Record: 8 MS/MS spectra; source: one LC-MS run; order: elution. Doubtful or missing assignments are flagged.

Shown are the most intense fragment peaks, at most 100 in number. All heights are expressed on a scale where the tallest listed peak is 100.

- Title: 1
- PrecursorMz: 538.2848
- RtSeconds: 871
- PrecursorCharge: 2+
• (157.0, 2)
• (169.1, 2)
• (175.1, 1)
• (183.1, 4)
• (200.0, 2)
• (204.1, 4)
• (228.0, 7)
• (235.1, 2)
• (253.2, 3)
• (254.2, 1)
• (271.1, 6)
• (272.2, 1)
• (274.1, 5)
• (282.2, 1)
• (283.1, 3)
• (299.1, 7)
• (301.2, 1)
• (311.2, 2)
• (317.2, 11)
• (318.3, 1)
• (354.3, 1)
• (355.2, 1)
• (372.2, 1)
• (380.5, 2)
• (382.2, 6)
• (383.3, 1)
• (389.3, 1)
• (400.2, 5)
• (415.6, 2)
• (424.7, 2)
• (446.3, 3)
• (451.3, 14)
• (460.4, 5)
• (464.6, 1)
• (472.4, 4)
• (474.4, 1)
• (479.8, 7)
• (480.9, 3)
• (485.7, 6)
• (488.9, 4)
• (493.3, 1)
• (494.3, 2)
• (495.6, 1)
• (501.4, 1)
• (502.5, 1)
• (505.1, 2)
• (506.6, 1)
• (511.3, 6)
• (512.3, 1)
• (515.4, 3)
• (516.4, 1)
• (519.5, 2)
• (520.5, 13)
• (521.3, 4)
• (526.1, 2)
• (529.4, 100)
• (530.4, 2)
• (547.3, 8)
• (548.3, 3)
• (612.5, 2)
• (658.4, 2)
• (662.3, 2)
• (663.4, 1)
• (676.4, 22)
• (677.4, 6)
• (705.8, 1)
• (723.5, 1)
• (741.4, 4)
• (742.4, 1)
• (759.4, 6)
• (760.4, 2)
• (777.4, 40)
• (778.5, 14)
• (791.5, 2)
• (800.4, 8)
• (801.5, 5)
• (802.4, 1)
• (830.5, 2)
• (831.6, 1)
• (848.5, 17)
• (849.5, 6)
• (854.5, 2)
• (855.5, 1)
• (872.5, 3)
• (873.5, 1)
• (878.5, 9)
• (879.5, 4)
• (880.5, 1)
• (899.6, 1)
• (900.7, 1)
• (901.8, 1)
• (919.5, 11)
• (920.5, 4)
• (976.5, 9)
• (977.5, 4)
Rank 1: no peptide assigned

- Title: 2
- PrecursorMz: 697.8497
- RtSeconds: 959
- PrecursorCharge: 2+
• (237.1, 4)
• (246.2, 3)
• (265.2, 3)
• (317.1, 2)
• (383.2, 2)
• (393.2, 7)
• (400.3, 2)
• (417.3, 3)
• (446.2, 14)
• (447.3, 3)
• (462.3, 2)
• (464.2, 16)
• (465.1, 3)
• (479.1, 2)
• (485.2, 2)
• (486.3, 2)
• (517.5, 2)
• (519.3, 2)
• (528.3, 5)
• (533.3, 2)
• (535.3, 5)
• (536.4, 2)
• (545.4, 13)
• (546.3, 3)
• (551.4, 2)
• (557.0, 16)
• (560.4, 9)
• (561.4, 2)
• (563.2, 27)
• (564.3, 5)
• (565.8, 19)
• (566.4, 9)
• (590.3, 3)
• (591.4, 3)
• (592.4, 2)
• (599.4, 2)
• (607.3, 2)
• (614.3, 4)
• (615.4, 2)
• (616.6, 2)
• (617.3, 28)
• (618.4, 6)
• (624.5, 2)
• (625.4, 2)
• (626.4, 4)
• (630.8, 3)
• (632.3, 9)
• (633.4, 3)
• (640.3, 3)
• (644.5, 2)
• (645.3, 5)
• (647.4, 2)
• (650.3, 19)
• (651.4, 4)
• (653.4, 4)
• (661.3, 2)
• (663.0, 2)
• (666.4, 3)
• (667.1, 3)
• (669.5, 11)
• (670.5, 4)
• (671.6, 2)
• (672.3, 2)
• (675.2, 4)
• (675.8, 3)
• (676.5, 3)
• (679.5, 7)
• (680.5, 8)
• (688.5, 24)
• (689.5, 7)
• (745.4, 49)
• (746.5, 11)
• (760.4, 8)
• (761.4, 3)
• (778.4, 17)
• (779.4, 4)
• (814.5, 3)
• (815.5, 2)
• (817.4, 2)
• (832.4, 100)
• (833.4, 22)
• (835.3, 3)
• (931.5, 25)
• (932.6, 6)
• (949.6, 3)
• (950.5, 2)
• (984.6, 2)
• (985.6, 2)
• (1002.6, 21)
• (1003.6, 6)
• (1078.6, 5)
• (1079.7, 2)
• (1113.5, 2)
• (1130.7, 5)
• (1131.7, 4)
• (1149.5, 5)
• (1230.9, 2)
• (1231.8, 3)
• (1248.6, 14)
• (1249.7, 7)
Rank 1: TYQAVSGAGNEAVK
Probability: 99%
Matched peaks: [(237.1, "a2+"), (246.2, "y2+"), (265.2, "b2+"), (393.2, "b3+"), (446.2, "b4-H2O+ or y4+"), (464.2, "b4+"), (465.1, "b4+ isotope"), (535.3, "a5+"), (545.4, "b5-H2O+"), (557.0, "y12-H2O++"), (560.4, "y5+"), (561.4, "y5+ isotope"), (563.2, "b5+"), (564.3, "b5+ isotope"), (565.8, "y12++"), (617.3, "y6+"), (618.4, "y6+ isotope"), (632.3, "b6-H2O+"), (650.3, "b6+"), (651.4, "b6+ isotope"), (688.5, "y7+"), (689.5, "y7+ isotope"), (745.4, "y8+"), (746.5, "y8+ isotope"), (760.4, "b8-H2O+"), (778.4, "b8+"), (779.4, "b8+ isotope"), (814.5, "y9-H2O+"), (817.4, "b9-H2O+"), (832.4, "y9+"), (833.4, "y9+ isotope"), (835.3, "b9+"), (931.5, "y10+"), (949.6, "b10+"), (950.5, "b10+ isotope"), (984.6, "y11-H2O+"), (1002.6, "y11+"), (1003.6, "y11+ isotope"), (1078.6, "b11+"), (1079.7, "b11+ isotope"), (1130.7, "y12+"), (1131.7, "y12+ isotope"), (1149.5, "b12+"), (1248.6, "b13+"), (1249.7, "b13+ isotope")]

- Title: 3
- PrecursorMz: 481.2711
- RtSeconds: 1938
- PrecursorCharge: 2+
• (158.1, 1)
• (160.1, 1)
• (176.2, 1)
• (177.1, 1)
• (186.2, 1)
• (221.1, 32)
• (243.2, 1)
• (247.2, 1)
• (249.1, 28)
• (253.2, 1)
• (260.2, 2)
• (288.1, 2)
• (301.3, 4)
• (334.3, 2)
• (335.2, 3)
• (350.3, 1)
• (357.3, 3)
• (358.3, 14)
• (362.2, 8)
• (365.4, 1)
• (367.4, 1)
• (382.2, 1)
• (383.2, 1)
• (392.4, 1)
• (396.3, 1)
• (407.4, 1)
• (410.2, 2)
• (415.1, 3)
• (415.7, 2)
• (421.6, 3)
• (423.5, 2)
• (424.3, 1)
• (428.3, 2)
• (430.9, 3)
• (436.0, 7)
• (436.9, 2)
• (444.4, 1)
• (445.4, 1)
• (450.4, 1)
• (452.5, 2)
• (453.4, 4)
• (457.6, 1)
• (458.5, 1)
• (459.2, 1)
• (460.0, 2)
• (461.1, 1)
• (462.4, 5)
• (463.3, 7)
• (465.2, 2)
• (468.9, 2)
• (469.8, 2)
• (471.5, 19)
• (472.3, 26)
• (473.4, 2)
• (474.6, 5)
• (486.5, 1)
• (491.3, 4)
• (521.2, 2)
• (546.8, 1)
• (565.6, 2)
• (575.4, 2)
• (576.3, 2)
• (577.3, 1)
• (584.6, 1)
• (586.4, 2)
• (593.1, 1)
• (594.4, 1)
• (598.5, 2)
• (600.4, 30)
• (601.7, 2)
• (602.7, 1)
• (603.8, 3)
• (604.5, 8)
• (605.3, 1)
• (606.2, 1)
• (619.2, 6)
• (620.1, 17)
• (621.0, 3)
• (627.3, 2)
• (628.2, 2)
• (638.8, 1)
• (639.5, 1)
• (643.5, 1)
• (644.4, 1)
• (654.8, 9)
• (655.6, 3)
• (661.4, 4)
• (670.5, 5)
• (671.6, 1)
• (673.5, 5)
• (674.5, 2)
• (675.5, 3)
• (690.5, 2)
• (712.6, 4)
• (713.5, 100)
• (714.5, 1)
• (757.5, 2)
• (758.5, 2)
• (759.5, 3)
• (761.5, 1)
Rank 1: TFIEIGPGK
Probability: 99%
Matched peaks: [(221.1, "a2+"), (249.1, "b2+"), (301.3, "y3+"), (334.3, "a3+"), (357.3, "y7++"), (358.3, "y4+"), (362.2, "b3+"), (430.9, "y8++"), (453.4, "y5-H2O+"), (463.3, "a4+"), (471.5, "y5+"), (472.3, "p-H2O++"), (491.3, "b4+"), (600.4, "y6+"), (604.5, "b5+"), (605.3, "b5+ isotope"), (661.4, "b6+"), (713.5, "y7+"), (714.5, "y7+ isotope")]

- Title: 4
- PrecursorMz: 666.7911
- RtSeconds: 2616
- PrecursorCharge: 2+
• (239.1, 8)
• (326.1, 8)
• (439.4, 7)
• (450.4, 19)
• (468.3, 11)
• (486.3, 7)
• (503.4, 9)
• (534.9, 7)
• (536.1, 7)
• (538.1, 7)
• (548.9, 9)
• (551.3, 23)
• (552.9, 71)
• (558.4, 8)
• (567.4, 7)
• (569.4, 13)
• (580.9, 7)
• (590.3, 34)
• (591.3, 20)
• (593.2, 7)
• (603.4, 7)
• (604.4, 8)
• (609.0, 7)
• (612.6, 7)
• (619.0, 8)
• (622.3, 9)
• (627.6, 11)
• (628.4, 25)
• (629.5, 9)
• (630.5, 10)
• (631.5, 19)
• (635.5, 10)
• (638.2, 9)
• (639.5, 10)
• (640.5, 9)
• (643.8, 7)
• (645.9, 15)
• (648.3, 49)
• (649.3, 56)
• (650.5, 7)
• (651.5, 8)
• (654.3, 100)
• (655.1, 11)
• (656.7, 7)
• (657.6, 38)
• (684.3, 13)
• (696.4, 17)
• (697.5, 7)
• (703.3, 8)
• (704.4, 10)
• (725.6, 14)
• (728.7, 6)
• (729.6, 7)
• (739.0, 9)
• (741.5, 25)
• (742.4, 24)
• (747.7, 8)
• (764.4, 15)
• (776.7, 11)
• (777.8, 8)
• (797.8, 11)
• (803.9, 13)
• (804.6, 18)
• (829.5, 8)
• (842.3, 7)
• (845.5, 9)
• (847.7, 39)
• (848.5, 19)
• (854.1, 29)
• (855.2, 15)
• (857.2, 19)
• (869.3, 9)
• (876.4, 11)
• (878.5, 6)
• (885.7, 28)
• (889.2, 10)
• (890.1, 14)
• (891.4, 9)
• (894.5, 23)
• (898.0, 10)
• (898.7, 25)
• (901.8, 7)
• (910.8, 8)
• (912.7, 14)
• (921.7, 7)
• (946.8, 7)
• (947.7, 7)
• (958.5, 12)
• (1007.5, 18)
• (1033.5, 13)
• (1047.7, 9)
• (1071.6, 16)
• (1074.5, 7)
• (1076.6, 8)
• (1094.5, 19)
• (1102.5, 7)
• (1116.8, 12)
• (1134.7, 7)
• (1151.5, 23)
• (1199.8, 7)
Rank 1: VISWYDNESGY
Probability: 99%
Matched peaks: [(239.1, "y2+"), (326.1, "y3+"), (468.3, "b4-H2O+"), (486.3, "b4+"), (569.4, "y5+"), (649.3, "b5+"), (657.6, "p-H2O++"), (684.3, "y6+"), (764.4, "b6+"), (878.5, "b7+"), (1007.5, "b8+"), (1033.5, "y8+"), (1094.5, "b9+"), (1102.5, "y9-H2O+"), (1151.5, "b10+")]

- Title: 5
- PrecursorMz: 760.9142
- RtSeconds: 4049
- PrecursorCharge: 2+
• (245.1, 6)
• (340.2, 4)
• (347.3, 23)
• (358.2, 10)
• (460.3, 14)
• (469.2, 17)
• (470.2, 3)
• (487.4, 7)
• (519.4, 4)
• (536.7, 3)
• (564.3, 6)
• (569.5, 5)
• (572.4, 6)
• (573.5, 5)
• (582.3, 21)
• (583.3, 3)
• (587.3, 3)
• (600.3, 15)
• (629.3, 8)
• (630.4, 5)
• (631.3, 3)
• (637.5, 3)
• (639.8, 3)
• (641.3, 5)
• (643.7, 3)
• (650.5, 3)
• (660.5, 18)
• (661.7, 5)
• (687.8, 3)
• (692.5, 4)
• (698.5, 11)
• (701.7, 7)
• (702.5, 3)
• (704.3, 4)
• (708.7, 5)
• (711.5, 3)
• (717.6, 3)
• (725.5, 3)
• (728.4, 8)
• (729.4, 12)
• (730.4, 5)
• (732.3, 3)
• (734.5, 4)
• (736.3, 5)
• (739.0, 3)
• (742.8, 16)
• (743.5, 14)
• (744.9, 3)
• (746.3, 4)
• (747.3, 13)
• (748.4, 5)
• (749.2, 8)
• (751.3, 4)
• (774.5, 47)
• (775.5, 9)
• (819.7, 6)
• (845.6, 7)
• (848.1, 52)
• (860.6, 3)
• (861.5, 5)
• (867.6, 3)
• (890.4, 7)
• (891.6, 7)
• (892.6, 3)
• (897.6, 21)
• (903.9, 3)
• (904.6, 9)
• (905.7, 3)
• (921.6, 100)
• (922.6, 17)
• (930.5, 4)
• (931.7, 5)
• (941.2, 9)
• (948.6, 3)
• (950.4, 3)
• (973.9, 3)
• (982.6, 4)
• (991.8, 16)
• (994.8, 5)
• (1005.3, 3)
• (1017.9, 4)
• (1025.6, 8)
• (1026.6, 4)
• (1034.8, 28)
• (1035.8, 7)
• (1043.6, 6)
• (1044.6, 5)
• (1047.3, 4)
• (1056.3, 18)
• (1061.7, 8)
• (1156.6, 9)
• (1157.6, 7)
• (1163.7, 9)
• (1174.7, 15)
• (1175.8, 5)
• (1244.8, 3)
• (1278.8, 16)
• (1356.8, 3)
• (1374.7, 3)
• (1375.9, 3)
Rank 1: ELDQ[Deamidated]LFNSILSLK
Probability: 99%
Matched peaks: [(340.2, "b3-H2O+"), (347.3, "y3+"), (358.2, "b3+"), (460.3, "y4+"), (469.2, "b4-H2O+"), (487.4, "b4+"), (572.4, "a5+"), (582.3, "b5-H2O+ or y10++"), (600.3, "b5+"), (660.5, "y6+"), (661.7, "y6+ isotope"), (729.4, "b6-H2O+"), (747.3, "b6+"), (748.4, "b6+ isotope"), (774.5, "y7+"), (775.5, "y7+ isotope"), (861.5, "b7+"), (904.6, "y8-NH3+"), (905.7, "y8-NH3+ isotope"), (921.6, "y8+"), (922.6, "y8+ isotope"), (930.5, "b8-H2O+"), (948.6, "b8+"), (1034.8, "y9+"), (1035.8, "y9+ isotope"), (1043.6, "b9-H2O+"), (1061.7, "b9+"), (1156.6, "b10-H2O+"), (1163.7, "y10+"), (1174.7, "b10+"), (1175.8, "b10+ isotope"), (1278.8, "y11+"), (1356.8, "b12-H2O+")]

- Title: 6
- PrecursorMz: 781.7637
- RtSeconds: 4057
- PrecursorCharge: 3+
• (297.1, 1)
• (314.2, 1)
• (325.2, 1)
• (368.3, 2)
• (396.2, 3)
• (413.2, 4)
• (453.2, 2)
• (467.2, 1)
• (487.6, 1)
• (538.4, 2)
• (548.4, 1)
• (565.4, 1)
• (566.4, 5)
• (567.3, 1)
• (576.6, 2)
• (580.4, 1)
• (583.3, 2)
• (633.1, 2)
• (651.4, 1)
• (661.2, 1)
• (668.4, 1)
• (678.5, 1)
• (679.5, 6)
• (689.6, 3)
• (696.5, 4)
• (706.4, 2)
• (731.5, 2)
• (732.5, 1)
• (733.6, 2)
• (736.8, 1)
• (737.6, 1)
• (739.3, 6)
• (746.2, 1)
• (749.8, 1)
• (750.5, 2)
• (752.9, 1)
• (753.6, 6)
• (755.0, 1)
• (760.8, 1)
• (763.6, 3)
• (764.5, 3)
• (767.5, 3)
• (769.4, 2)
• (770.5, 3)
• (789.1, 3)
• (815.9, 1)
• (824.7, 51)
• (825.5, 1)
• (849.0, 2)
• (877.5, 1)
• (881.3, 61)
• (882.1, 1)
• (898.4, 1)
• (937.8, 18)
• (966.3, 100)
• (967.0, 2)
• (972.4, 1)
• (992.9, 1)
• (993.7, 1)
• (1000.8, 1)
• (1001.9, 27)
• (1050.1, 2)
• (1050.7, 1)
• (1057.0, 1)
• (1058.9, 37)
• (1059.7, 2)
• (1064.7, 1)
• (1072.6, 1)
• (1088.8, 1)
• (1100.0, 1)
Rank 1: GAVNAGLLAAQILSAFDEDLARK
Probability: 99%
Matched peaks: [(396.2, "b5-NH3+"), (413.2, "b5+"), (566.4, "b7-NH3+"), (567.3, "b7-NH3+ isotope"), (583.3, "b7+"), (679.5, "b8-NH3+"), (689.6, "y12++"), (696.5, "b8+"), (706.4, "y20+++"), (731.5, "y6+"), (732.5, "y6+ isotope"), (750.5, "b9-NH3+"), (753.6, "y13++"), (767.5, "b9+"), (789.1, "y14++"), (824.7, "y15++"), (881.3, "y16++"), (937.8, "y17++"), (966.3, "y18++"), (1001.9, "y19++"), (1058.9, "y20++")]

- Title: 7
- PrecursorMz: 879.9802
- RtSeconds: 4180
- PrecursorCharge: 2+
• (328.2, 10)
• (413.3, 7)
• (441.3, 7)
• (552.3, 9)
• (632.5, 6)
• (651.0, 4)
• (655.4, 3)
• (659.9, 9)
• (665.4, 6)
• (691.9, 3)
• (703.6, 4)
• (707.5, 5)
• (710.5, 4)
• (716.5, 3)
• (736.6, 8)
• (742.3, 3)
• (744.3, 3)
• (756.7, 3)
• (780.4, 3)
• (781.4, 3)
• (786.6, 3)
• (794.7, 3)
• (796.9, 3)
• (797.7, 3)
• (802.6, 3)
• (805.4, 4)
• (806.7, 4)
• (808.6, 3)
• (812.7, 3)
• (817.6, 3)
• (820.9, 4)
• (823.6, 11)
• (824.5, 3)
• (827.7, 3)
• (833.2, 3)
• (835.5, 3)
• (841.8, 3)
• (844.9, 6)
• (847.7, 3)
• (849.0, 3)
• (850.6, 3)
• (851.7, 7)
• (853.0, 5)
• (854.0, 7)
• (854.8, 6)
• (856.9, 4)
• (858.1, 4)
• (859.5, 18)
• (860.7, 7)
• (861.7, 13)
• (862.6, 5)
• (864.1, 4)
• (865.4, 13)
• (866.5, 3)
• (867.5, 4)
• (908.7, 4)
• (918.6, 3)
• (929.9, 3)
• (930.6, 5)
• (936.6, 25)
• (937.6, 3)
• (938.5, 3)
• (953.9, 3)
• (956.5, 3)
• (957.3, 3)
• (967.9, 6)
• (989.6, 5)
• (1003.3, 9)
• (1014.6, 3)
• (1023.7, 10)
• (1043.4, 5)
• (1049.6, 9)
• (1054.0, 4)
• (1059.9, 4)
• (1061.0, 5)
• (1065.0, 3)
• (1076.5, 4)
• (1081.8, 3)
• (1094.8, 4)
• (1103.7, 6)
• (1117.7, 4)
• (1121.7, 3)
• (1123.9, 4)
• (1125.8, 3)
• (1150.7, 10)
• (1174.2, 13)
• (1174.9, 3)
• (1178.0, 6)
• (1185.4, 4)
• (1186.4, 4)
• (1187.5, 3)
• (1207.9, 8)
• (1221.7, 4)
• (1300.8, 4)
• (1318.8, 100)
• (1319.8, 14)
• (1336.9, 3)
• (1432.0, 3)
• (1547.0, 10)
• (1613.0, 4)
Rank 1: IVDLPATLAEALEEFK
Probability: 99%
Matched peaks: [(328.2, "b3+"), (413.3, "a4+"), (441.3, "b4+"), (552.3, "y4+"), (659.9, "y12++"), (665.4, "y5+"), (710.5, "b7+"), (716.5, "y13++"), (736.6, "y6+"), (823.6, "b8+"), (824.5, "b8+ isotope"), (865.4, "y7+"), (866.5, "y7+ isotope"), (918.6, "y8-H2O+"), (936.6, "y8+"), (937.6, "y8+ isotope"), (1023.7, "b10+"), (1049.6, "y9+"), (1094.8, "b11+"), (1150.7, "y10+"), (1207.9, "b12+"), (1221.7, "y11+"), (1300.8, "y12-H2O+"), (1318.8, "y12+"), (1319.8, "y12+ isotope"), (1336.9, "b13+"), (1432.0, "y13+"), (1547.0, "y14+"), (1613.0, "b15+")]

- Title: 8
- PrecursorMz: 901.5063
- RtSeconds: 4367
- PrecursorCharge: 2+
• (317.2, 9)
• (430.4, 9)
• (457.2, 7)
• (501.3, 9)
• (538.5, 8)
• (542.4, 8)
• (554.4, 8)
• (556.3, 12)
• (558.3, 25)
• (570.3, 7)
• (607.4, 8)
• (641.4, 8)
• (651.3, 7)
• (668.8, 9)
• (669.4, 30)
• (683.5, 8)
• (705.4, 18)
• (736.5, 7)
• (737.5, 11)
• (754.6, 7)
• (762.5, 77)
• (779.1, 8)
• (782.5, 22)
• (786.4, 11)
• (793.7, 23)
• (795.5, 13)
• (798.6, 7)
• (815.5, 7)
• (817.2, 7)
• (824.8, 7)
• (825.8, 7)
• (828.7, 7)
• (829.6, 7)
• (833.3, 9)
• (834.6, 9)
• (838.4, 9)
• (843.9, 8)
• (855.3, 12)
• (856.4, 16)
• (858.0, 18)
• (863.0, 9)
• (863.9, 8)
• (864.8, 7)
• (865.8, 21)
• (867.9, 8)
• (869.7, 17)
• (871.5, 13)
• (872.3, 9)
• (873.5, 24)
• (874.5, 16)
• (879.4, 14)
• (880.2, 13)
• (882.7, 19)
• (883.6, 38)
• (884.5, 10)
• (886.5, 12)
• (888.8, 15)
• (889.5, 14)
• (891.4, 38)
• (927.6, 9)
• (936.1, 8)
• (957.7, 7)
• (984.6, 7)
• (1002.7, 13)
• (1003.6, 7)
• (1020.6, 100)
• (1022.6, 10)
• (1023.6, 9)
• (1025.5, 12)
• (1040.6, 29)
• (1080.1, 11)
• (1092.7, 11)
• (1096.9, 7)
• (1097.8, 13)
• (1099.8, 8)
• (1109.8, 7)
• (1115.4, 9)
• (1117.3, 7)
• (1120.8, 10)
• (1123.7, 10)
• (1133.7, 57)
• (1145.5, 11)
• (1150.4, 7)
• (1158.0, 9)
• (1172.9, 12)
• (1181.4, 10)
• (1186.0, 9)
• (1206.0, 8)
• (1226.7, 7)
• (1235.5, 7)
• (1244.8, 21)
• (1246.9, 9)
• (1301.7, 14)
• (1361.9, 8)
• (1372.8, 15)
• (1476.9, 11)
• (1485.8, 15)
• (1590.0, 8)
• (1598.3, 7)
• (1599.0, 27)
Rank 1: unassigned

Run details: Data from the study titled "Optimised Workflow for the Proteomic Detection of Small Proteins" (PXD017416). Organism(s): Bacillus subtilis subsp. subtilis str. 168. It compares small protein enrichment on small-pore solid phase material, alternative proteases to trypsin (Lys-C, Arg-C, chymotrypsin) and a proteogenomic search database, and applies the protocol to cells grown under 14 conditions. The sample: strain: 168 trp+; material: cells (intracellular proteins); extract: Lys-C digest; method: LTQ Orbitrap Elite, CID. Protease for the digest: trypsin. Fragmented using CID. Fragment tolerance: 0.5 m/z.